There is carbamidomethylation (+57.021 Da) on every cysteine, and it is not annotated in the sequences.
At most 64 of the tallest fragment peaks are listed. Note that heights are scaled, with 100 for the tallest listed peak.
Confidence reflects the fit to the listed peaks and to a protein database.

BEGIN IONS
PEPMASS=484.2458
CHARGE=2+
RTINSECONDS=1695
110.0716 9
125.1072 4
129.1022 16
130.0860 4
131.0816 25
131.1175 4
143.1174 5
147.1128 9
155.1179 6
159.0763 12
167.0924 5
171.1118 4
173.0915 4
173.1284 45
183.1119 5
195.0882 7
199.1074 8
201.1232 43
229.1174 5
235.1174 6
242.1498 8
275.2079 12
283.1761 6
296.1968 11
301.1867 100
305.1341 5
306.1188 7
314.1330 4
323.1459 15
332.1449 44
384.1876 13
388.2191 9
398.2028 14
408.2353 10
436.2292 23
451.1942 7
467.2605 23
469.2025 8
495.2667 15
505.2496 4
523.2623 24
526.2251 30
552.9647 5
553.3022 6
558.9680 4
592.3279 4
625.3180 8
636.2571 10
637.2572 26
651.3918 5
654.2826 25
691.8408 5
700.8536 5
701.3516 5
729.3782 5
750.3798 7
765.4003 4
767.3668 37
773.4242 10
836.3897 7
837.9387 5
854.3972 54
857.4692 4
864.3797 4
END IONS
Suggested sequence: LSLQGHPTD
Estimated confidence: high
Mods: none | Formula: C41H66N12O15 | Calculated monoisotopic mass: 966.4771 Da | Backbone bonds with an ion: 6 of 8 | Stretches of unproven order: P7-D9
Ions assigned: {"332.1449": "y3", "469.2025": "y4", "526.2251": "y5", "654.2826": "y6", "767.3668": "y7", "384.1876": "y7++", "854.3972": "y8", "201.1232": "b2", "314.1330": "y3-H2O", "451.1942": "y4-H2O", "637.2572": "y6-NH3", "836.3897": "y8-H2O", "183.1119": "b2-H2O", "296.1968": "b3-H2O", "173.1284": "a2", "167.0924": "int. GH-CO", "171.1118": "int. PT-CO", "195.0882": "int. GH", "199.1074": "int. PT", "235.1174": "int. HP", "242.1498": "int. LQ", "323.1459": "int. QGH", "436.2292": "int. LQGH", "110.0716": "H immonium"}

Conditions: The sample comes from Homo sapiens. Method used for fragmentation: HCD.